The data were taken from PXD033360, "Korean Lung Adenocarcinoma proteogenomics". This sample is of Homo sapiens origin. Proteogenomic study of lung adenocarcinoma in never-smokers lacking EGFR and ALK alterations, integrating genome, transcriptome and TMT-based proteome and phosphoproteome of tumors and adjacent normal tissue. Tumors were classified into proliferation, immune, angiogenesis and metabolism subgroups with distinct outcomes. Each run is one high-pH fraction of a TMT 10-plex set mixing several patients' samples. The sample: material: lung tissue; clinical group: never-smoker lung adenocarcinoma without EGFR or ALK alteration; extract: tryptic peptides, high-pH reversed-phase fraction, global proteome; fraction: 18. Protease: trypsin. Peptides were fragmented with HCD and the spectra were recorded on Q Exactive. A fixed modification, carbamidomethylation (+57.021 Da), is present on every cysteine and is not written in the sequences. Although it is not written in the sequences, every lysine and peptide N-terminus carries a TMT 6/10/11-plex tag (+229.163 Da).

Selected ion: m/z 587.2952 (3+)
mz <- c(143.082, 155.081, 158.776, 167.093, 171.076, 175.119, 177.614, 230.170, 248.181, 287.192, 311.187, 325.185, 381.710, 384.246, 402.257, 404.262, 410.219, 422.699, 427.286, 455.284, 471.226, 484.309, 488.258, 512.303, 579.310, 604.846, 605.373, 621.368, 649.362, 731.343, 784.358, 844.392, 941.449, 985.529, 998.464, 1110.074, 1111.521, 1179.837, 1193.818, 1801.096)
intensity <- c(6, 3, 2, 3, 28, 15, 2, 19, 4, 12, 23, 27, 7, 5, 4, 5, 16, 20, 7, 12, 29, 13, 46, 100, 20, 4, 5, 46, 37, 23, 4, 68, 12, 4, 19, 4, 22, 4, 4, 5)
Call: GPAGHP(+15.99)GPP(+15.99)GADGAQGR
How sure: 90%
Elemental formula: C70[13C]4H115N24[15N]O25; Calculated monoisotopic mass: 1758.8600 Da; Explained intensity: 86%
Fragment ions: 143.08 = internal P(+15.99)G-CO; 155.08 = internal GP; 171.08 = internal P(+15.99)G; 175.12 = y1+; 230.17 = whole tag; 287.19 = b1+; 325.19 = b5++; 381.71 = b6++; 384.25 = b2+; 410.22 = b7++; 422.70 = y9++; 427.29 = a3+; 455.28 = b3+; 471.23 = y10++; 484.31 = a4+; 488.26 = y5+; 512.30 = b4+; 621.37 = a5+; 649.36 = b5+; 731.34 = y8+; 844.39 = y9+; 941.45 = y10+; 998.46 = y11+; 1111.52 = y12+